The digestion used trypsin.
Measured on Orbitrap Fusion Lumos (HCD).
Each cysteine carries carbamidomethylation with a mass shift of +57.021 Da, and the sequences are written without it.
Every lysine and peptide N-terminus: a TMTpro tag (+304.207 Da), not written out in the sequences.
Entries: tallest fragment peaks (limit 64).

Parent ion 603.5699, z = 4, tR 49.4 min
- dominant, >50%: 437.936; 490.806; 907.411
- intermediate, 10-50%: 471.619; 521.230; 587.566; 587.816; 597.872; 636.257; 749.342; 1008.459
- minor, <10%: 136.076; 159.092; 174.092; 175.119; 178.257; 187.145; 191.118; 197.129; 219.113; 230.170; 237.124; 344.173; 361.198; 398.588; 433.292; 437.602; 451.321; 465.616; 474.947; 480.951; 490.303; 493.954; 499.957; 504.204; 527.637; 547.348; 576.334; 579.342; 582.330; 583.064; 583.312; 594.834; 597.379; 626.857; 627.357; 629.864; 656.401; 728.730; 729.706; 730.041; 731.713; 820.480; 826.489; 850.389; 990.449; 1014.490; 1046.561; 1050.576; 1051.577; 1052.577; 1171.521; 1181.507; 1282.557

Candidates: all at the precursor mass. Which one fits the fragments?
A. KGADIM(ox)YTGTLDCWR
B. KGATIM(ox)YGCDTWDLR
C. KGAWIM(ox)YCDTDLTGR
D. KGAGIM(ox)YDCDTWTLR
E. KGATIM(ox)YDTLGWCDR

Answer: A
b and y ion matches: 12 for A, 2 for B, 3 for C, 2 for D and 4 for E.

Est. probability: 0.90
Fragment annotation: 907.41 -> y7; 490.81 -> b4^2+; 521.23 -> y3; 1008.46 -> y8; 636.26 -> y4; 749.34 -> y5; 587.82 -> precursor-CH4SO^4+ iso1; 587.57 -> precursor-CH4SO^4+; 175.12 -> y1; 547.35 -> b5^2+; 136.08 -> imm Y; 850.39 -> y6; 1171.52 -> y9; 159.09 -> imm W; 990.45 -> y8-H2O; 433.29 -> b3^2+; 361.20 -> y2; 344.17 -> y2-NH3; 504.20 -> y3-NH3